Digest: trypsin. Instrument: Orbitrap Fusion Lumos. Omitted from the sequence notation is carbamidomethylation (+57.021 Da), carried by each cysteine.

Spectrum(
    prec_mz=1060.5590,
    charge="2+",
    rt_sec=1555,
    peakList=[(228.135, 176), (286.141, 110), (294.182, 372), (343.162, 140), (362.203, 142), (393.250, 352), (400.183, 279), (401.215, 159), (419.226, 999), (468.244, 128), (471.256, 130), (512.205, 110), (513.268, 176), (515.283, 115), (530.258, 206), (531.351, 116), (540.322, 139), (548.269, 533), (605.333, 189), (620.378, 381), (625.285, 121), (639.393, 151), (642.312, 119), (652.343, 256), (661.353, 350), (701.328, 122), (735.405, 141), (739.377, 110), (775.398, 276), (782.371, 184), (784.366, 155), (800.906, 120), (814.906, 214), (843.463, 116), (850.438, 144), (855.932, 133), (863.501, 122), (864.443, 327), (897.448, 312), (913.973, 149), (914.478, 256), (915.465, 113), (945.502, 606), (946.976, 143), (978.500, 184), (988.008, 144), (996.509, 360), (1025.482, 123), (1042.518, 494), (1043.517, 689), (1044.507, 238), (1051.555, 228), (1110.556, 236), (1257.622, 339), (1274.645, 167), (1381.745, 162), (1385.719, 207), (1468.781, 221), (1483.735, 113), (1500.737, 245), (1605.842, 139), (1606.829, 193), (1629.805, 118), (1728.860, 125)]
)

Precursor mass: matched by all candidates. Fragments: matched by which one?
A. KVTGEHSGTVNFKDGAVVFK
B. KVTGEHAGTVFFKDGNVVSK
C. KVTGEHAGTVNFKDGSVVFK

A, which is KVTGEHSGTVNFKDGAVVFK. Tally of matched b and y ions: 21 for A, 7 for B and 11 for C.

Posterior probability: 99%
Peaks accounted for: 228.135 [int GAV] | 294.182 [y2] | 343.162 [int DGAV] | 393.250 [y3] | 515.283 [b5] | 620.378 [y6] | 652.343 [b6] | 735.405 [y7] | 739.377 [b7] | 814.906 [b16 2+] | 855.932 [b17-NH3 2+] | 863.501 [y8] | 864.443 [b17 2+] | 897.448 [b9] | 913.973 [b18 2+] | 914.478 [b18 2+ M+1] | 946.976 [y18 2+] | 978.500 [b10-H2O] | 988.008 [y19-NH3 2+] | 996.509 [b10] | 1051.555 [precursor-H2O 2+] | 1110.556 [b11] | 1257.622 [b12] | 1381.745 [y13] | 1385.719 [b13] | 1468.781 [y14] | 1500.737 [b14] | 1605.842 [y15]